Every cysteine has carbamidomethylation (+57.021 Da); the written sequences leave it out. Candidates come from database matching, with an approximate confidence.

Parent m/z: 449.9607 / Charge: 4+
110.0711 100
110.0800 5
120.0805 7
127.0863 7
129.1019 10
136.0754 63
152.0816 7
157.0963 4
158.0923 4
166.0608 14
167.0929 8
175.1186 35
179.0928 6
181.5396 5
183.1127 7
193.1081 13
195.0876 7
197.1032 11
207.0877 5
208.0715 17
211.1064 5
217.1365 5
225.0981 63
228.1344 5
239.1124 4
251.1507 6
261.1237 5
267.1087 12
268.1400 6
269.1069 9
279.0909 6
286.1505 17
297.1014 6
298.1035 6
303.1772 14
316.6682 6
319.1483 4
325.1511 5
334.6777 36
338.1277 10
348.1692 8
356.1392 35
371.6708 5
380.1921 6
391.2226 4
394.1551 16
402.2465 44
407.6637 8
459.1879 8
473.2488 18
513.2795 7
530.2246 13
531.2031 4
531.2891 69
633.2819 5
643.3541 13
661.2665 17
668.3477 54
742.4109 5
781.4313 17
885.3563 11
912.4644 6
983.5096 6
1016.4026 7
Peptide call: SHMPYTN[Ammonia-loss]AMIHEVQR, 0.70; something else, 0.30
Measured neutral mass: 1795.814 Da
Matched peaks:
175.1186	y1
303.1772	y2
402.2465	y3
531.2891	y4
668.3477	y5
334.6777	y5^2+
781.4313	y6
391.2226	y6^2+
912.4644	y7
983.5096	y8
225.0981	b2
356.1392	b3
407.6637	b7^2+
885.3563	b8
1016.4026	b9
158.0923	y1-NH3
286.1505	y2-NH3
513.2795	y4-H2O
207.0877	b2-H2O
338.1277	b3-H2O
197.1032	a2
228.1344	int(VQ)
239.1124	int(HE-CO)
251.1507	int(IH)
261.1237	int(PY)
267.1087	int(HE)
269.1069	int(HM)
380.1921	int(IHE)
459.1879	int(PYTN[Ammonia-loss])
530.2246	int(PYTN[Ammonia-loss]A)
661.2665	int(PYTN[Ammonia-loss]AM)
110.0711	immonium H
136.0754	immonium Y

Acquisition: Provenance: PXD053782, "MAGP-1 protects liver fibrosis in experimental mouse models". Organism(s): Mus musculus. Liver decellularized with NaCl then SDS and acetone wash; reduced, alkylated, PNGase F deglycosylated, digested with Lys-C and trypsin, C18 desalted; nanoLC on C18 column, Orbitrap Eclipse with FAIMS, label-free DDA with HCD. Experimental condition: material: liver extracellular matrix scaffold; genotype: wild type (Mfap2+/+ littermate); treatment: carbon tetrachloride (CCl4) injection; time: 8 weeks of CCl4; extract: decellularized insoluble matrix, in-solution digest. Protease for the digest: trypsin. Fragmentation method: HCD.